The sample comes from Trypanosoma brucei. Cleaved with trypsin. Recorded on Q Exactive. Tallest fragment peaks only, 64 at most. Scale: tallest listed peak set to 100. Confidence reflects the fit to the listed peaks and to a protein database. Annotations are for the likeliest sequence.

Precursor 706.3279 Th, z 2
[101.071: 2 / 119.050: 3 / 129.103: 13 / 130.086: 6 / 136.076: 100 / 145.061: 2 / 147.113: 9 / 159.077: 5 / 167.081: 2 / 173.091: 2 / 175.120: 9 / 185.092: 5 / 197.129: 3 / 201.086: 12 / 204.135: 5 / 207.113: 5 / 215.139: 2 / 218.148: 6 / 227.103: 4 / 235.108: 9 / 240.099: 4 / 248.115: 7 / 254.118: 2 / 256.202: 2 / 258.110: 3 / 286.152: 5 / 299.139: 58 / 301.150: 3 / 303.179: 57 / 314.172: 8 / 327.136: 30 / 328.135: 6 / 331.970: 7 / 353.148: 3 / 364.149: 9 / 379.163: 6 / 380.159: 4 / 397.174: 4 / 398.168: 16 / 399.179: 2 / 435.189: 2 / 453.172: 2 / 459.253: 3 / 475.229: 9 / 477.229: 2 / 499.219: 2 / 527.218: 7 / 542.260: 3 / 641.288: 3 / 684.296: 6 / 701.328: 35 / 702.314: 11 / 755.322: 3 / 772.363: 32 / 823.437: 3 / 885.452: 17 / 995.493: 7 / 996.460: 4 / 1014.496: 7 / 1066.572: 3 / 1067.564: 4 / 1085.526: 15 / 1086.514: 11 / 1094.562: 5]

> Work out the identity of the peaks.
{"175.120": "y1", "303.179": "y2", "475.229": "y4", "701.328": "y6", "772.363": "y7", "885.452": "y8", "1014.496": "y9", "1085.526": "y10", "327.136": "b2", "398.168": "b3", "527.218": "b4", "286.152": "y2-NH3", "684.296": "y6-NH3", "380.159": "b3-H2O", "299.139": "a2", "499.219": "a4", "201.086": "internal-AE", "207.113": "internal-YA-CO", "227.103": "internal-PE", "235.108": "internal-YA", "314.172": "internal-AEI", "101.071": "immonium Q", "136.076": "immonium Y"}

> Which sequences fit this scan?
YYAEIAPEGDQR
Probability: 99%